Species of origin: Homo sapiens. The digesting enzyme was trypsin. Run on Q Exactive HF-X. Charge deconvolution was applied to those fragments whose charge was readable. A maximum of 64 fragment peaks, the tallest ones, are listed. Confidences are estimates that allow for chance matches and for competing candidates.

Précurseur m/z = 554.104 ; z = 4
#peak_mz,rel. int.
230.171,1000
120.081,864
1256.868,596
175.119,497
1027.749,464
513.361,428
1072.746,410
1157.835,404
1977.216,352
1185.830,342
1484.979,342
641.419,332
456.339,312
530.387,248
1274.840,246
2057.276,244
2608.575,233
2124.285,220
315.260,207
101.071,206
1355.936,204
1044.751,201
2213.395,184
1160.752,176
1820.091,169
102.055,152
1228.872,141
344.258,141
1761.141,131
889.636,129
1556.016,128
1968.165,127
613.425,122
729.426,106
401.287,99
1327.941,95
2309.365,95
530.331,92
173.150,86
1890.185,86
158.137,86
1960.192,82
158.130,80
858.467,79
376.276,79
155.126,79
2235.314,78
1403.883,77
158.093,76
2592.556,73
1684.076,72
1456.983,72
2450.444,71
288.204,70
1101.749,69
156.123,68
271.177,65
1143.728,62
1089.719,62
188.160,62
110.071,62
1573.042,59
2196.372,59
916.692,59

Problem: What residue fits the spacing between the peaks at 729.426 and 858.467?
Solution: The spacing comes out at 129.041. That corresponds to glutamate (E), residue mass 129.043.

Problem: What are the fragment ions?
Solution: 175.119 [y1+], 288.204 [y2+], 401.287 [y3+], 530.331 [y4+], 729.426 [y6+], 858.467 [y7+], 1072.746 [b3+], 1185.830 [b4+], 1256.868 [b5+], 1355.936 [b6+], 1484.979 [b7+], 1556.016 [b8+], 1684.076 [b9+], 158.093 [y1-NH3+], 271.177 [y2-NH3+], 916.692 [a2+], 1044.751 [a3+], 1157.835 [a4+], 1228.872 [a5+], 1327.941 [a6+], 1456.983 [a7+], 2213.395 [precursor+], 101.071 [imm Q], 102.055 [imm E], 230.171 [cleaved tag]

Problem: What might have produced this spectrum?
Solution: (+229.16)-K(+229.16)K(+229.16)QIAVEAQEILR (confident)

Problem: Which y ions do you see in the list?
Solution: y1, y2, y3, y4, y6 and y7.

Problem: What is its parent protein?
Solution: Flotillin-2 (FLOT2, Q14254), residues 265 to 277.